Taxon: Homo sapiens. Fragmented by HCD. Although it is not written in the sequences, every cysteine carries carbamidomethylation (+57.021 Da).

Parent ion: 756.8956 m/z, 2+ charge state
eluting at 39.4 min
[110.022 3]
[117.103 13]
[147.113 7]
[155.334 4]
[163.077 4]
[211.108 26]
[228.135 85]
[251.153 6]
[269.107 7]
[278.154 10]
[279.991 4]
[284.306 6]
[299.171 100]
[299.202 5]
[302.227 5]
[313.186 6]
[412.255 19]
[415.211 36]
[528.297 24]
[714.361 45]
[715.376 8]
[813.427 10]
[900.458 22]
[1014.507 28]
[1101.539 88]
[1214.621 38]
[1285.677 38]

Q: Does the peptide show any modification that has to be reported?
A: No, none to report.

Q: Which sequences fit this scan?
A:
1) VQALSNSVGEIHMK, probability 0.99

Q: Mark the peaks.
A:
- 147.113: y1
- 278.154: y2
- 415.211: y3
- 528.297: y4
- 714.361: y6
- 813.427: y7
- 900.458: y8
- 1014.507: y9
- 1101.539: y10
- 1214.621: y11
- 228.135: b2
- 299.171: b3
- 412.255: b4
- 211.108: b2-NH3
- 251.153: int. IH
- 269.107: int. HM
- 313.186: int. QAL

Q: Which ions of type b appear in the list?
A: b2, b3 and b4.